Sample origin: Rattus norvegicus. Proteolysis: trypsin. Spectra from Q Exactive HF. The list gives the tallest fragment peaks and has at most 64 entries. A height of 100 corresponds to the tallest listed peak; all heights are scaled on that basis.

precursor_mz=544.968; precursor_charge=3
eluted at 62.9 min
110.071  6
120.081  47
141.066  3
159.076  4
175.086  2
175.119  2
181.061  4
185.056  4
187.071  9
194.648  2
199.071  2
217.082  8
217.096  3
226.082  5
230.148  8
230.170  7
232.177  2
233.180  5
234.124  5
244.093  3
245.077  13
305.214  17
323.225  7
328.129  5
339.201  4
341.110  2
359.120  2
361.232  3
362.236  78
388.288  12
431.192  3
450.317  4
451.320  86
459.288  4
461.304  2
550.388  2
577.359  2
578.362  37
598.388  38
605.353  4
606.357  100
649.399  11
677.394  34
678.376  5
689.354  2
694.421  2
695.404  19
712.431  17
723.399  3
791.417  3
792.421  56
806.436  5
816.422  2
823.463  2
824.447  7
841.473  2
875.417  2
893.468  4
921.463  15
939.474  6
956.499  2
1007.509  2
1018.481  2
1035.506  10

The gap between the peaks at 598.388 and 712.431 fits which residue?
The gap comes to 114.043. The residue that fits is asparagine (N), residue mass 114.043.

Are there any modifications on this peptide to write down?
Yep: a TMTpro tag on the N-terminus and a TMTpro tag on K9.

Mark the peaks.
y1+ (451.320) | y2+ (598.388) | y3+ (712.431) | y4+ (841.473) | y5+ (956.499) | b1+ (362.236) | b2+ (459.288) | b3+ (606.357) | b4+ (677.394) | b5+ (792.421) | b6+ (921.463) | b7+ (1035.506) | y3-H2O+ (694.421) | y3-NH3+ (695.404) | y4-H2O+ (823.463) | y4-NH3+ (824.447) | y5-NH3+ (939.474) | b7-NH3+ (1018.481) | a3+ (578.362) | a4+ (649.399) | a6+ (893.468) | a7+ (1007.509) | internal AD-CO (159.076) | internal AD (187.071) | internal DE-CO (217.082) | internal EN-H2O (226.082) | internal EN (244.093) | internal DE (245.077) | internal DEN-H2O (341.110) | internal DEN (359.120) | internal PFAD (431.192) | imm F (120.081) | cleaved tag (305.214)

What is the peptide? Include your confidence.
[TMTpro]-GPFADENFK[TMTpro], 0.99

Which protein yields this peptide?
Peptidyl-prolyl cis-trans isomerase (Ppih, A0A8I5Y5S4), residues 90 to 98.

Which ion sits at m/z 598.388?
m/z 598.388, ion y2+, the last 2 residues (FK), charge 1+.

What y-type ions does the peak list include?
y1, y2, y3, y4 and y5.

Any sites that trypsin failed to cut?
Count: 0.